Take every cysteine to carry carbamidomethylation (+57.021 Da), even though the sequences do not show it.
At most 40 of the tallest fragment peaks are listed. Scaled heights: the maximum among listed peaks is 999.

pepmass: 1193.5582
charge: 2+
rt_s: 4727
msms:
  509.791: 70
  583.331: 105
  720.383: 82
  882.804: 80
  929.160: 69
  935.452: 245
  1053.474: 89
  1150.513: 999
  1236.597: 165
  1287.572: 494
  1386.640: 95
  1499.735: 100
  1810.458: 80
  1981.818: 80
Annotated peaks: 1053.47 y9 | 1150.51 y10 | 1287.57 y11 | 1386.64 y12 | 1499.74 y13 | 935.45 y16^2 | 1236.60 b11 | 720.38 internal-PLCLVH
Assignment: SSLNDPLCLVHPSSETCNSIR
Probability correct: 90%
PTMs: only the fixed ones; Formula: C97H160N30O36S2; Monoisotopic mass: 2385.1053 Da; Backbone bonds with an ion: 6 of 20; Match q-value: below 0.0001; Species: Homo sapiens; Precursor neutral mass: 2385.102 Da; Residues whose order the peaks leave open: S1-D5, P6-C8, S13-R21

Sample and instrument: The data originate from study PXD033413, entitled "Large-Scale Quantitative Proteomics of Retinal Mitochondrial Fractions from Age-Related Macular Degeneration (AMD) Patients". Taxonomy: Homo sapiens. Conditions of this sample: material: retinal pigment epithelium, organelle-enriched fraction; clinical group: early AMD (Minnesota Grading System stage 2). Peptides were generated by digestion with trypsin. Source instrument: Orbitrap Fusion Lumos.